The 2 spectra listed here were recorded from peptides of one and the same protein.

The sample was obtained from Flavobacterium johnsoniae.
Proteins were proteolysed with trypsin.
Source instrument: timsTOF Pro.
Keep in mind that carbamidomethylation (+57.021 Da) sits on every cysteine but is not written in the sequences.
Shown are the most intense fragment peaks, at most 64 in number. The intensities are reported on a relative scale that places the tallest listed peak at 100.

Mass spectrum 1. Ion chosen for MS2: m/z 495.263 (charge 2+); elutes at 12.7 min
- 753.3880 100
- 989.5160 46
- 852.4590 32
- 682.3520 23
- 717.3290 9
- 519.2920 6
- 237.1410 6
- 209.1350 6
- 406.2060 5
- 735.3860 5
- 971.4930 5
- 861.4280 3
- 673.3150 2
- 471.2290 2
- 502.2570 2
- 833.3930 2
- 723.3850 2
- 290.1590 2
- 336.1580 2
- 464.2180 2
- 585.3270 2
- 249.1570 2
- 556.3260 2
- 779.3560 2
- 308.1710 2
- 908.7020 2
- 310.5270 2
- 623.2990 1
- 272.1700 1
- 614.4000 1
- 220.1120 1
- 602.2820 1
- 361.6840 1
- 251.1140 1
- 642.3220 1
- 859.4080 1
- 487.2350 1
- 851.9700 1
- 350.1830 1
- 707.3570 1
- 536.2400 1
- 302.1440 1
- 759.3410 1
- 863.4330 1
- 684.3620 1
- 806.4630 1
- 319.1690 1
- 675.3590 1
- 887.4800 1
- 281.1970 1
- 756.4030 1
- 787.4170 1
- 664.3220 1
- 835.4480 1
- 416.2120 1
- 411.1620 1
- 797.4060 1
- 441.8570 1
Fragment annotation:
319.1690 → y3 +SGR
406.2060 → y4 +S
519.2920 → y5 +I
682.3520 → y6 +Y
753.3880 → y7 +A
852.4590 → y8 +V
308.1710 → b3 +HVA
471.2290 → b4 +Y
302.1440 → y3-NH3
502.2570 → y5-NH3
735.3860 → y7-H2O
290.1590 → b3-H2O
797.4060 → b8-H2O
989.5160 → parent
Potential peptides:
* HVAYISSGR, firm

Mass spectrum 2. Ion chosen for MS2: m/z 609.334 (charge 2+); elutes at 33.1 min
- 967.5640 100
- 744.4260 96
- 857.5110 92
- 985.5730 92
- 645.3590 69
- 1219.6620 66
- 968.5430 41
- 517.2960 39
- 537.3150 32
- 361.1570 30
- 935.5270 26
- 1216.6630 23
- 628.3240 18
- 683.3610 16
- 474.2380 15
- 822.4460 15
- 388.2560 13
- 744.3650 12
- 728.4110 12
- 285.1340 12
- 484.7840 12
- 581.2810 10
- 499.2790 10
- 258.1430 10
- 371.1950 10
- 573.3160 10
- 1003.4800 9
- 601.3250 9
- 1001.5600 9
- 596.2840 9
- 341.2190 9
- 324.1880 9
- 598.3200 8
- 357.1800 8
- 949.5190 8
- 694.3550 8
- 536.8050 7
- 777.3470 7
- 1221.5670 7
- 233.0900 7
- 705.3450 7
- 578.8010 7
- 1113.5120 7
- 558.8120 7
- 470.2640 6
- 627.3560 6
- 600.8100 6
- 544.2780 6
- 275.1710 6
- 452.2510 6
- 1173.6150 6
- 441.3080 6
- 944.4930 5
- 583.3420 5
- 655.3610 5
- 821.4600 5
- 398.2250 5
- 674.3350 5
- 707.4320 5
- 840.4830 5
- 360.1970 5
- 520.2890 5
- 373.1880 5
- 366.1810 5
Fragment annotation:
275.1710 → y2 +QK
388.2560 → y3 +L
517.2960 → y4 +E
645.3590 → y5 +Q
744.4260 → y6 +V
857.5110 → y7 +I
985.5730 → y8 +Q
558.8120 → y9^2+ +M
361.1570 → b3 +TMQ
474.2380 → b4 +I
573.3160 → b5 +V
258.1430 → y2-NH3
499.2790 → y4-H2O
627.3560 → y5-H2O
628.3240 → y5-NH3
840.4830 → y7-NH3
967.5640 → y8-H2O
968.5430 → y8-NH3
683.3610 → b6-H2O
600.8100 → parent-NH3^2+
341.2190 → int. QIV
357.1800 → int. VQE
371.1950 → int. QEL
373.1880 → int. MQI
470.2640 → int. IVQE
Potential peptides:
* TMQIVQELQK, firm

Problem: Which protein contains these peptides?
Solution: GTP cyclohydrolase 1 (folE, A5FHM7).

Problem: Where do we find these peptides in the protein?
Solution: HVAYISSGR (123-131), TMQIVQELQK (156-165).

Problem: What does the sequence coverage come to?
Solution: Residues covered: 19; residues in the protein: 223; coverage: 9%.